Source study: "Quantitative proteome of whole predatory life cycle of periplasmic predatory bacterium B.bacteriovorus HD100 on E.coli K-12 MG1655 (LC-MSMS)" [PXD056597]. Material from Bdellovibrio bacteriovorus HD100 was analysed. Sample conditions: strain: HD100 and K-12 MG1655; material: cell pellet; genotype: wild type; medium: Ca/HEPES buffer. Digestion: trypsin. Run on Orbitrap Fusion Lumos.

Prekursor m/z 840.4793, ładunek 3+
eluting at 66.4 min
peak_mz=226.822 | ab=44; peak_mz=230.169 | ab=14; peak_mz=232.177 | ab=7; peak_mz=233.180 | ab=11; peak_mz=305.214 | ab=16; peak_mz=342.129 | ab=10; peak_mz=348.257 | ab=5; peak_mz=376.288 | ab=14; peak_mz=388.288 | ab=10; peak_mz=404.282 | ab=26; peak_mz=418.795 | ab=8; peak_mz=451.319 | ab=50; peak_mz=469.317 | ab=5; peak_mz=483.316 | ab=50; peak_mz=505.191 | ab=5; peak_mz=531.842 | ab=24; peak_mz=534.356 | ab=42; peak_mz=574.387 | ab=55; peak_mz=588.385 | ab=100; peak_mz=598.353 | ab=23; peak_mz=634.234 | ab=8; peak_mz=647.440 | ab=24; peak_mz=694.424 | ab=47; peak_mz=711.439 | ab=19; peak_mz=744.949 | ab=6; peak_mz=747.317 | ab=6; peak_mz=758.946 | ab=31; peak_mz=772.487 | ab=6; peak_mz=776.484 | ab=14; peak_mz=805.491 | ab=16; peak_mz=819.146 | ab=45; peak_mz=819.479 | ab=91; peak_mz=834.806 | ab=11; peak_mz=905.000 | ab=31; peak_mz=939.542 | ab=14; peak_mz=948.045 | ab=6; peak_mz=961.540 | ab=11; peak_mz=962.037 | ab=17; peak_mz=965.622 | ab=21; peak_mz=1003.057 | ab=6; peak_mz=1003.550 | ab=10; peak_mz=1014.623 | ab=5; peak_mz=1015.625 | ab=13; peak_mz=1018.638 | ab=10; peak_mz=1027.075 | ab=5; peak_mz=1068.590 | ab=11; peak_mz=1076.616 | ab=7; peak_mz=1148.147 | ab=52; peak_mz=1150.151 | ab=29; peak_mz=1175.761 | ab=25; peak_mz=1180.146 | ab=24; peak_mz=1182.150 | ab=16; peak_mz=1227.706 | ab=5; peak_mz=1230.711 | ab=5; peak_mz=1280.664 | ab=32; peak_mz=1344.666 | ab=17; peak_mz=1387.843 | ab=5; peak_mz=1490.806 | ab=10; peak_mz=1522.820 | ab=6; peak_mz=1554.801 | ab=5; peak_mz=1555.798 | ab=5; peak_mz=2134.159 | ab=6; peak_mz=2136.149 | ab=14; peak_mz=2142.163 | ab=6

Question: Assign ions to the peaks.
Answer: y1 at 451.319; y2 at 598.353; y3 at 711.439; y5 at 1003.550; y8 at 1344.666; y10 at 1554.801; b1 at 404.282; b2^2 at 418.795; b3 at 965.622; b3^2 at 483.316; b4^2 at 531.842; b5 at 1175.761; b5^2 at 588.385; b7 at 1387.843; b7^2 at 694.424; b8^2 at 758.946; b10^2 at 905.000; b11^2 at 961.540; y2-CH4SO at 534.356; y3-CH4SO at 647.440; y4-CH4SO at 776.484; y5-CH4SO at 939.542; y6-CH4SO at 1068.590; y8-CH4SO at 1280.664; y10-CH4SO at 1490.806; a1 at 376.288; precursor-CH4SO^3 at 819.146; precursor-NH3^3 at 834.806; internal-PDE at 342.129; internal-PDEY at 505.191; internal-PDEYE at 634.234; internal-PDEYEL at 747.317; internal-K[TMTpro]EPL at 772.487; intact tag at 305.214; precursor-CH4SO^3 iso1 at 819.479; b11^2 iso1 at 962.037; y10 iso1 at 1555.798

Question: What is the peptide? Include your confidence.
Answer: [TMTpro]-VK[TMTpro]EPLPDEYELM[Oxidation]K[TMTpro]
Reliability: near certain

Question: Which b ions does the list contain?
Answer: b1, b2, b3, b4, b5, b7, b8, b10 and b11.

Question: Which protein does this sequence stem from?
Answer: Alanine dehydrogenase (alaDH, Q6MKC3), residues 74 to 86.

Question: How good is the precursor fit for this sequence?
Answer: The calculated m/z is 840.4798, so the error is -0.5 ppm.

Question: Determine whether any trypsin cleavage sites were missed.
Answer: 1 skipped, after K2.